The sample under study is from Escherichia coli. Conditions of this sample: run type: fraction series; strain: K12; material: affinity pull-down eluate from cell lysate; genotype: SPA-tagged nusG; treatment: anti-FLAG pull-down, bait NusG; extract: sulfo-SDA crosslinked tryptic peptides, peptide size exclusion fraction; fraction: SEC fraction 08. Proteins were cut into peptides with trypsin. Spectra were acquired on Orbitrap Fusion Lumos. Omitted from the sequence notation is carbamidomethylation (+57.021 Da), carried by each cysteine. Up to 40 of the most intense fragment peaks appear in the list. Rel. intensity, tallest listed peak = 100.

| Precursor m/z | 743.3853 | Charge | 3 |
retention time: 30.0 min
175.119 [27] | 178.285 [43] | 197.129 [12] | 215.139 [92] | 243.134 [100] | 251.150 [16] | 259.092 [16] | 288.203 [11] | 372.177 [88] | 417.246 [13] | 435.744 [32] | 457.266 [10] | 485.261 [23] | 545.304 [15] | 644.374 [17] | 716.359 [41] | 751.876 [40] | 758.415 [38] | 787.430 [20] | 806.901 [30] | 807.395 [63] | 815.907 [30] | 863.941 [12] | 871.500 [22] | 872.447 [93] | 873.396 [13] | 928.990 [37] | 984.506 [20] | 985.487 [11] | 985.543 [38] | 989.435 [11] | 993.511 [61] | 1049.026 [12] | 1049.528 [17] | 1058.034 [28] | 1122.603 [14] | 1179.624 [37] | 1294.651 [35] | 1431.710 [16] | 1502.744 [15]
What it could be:
#1 LEEIIQAHDGHNLNVQLER (prob. 0.99)
Mods: none | Chemical formula: C95H154N30O32 | Precursor error: -0.2 ppm | Explained intensity: 87% | From protein: Energy-dependent translational throttle protein EttA (ettA, P0A9W4) | Residues whose order the peaks leave open: L17-E18
Peak labels: {"175.119": "y1 +R", "417.246": "y3 +LE", "545.304": "y4 +Q", "644.374": "y5 +V", "758.415": "y6 +N", "871.500": "y7 +L", "985.543": "y8 +N", "1122.603": "y9 +H", "1179.624": "y10 +G", "1294.651": "y11 +D", "1431.710": "y12 +H", "716.359": "y12++", "1502.744": "y13 +A", "751.876": "y13++", "815.907": "y14++ +Q", "872.447": "y15++ +I", "928.990": "y16++ +I", "993.511": "y17++ +E", "1058.034": "y18++ +E", "243.134": "b2 +LE", "372.177": "b3 +E", "485.261": "b4 +I", "1049.528": "b9", "806.901": "y14-H2O++", "807.395": "y14-NH3++", "863.941": "y15-NH3++", "984.506": "y17-H2O++", "1049.026": "y18-H2O++", "215.139": "a2", "457.266": "a4", "259.092": "int(EE)"}